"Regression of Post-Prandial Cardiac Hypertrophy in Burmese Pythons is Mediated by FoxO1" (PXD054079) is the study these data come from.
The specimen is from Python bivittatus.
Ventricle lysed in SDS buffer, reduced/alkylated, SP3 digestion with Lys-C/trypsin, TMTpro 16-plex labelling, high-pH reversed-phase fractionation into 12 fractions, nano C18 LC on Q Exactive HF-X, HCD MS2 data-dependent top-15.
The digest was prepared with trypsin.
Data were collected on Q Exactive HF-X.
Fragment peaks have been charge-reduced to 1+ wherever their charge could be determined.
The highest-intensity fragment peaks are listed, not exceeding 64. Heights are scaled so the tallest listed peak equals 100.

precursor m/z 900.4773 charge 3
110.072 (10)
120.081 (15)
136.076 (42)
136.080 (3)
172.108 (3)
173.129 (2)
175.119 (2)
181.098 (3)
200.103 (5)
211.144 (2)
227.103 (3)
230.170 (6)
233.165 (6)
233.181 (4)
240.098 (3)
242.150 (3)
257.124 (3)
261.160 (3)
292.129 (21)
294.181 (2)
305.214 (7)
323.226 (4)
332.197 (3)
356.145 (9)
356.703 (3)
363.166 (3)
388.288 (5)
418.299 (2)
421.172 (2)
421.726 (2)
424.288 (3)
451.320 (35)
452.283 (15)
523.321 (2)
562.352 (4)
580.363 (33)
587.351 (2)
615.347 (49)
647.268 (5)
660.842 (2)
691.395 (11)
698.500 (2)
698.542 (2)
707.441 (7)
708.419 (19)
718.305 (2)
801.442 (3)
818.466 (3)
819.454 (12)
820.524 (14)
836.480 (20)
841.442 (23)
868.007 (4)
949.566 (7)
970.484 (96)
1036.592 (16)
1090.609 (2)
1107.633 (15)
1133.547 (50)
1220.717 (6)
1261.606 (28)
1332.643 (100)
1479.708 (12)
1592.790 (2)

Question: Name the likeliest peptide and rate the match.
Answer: (+304.21)-FYPEEYQAFIASLQQEK(+304.21) [99%]

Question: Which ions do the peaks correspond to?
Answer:
120.081	imm(F)
136.076	imm(Y)
172.108	int(QA-CO)
200.103	int(QA)
227.103	int(PE)
233.165	int(FI-CO)
242.150	int(LQ)
257.124	int(QQ)
261.160	int(FI)
292.129	int(YQ)
305.214	cleaved tag
332.197	int(AFI)
356.145	int(PEE)
363.166	int(YQA)
421.172	int(EYQ)
424.288	a1
451.320	y1
452.283	b1
562.352	y2-H2O
580.363	y2
587.351	a2
615.347	b2
647.268	int(PEEYQ)
691.395	y3-NH3
708.419	y3
718.305	int(PEEYQA)
818.466	y4-H2O
819.454	y4-NH3
836.480	y4
841.442	b4
949.566	y5
970.484	b5
1036.592	y6
1090.609	y7-NH3
1107.633	y7
1133.547	b6
1220.717	y8
1261.606	b7
1332.643	b8
1479.708	b9
1592.790	b10

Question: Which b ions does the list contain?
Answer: b1, b2, b4, b5, b6, b7, b8, b9 and b10.

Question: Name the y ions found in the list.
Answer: y1, y2, y3, y4, y5, y6, y7 and y8.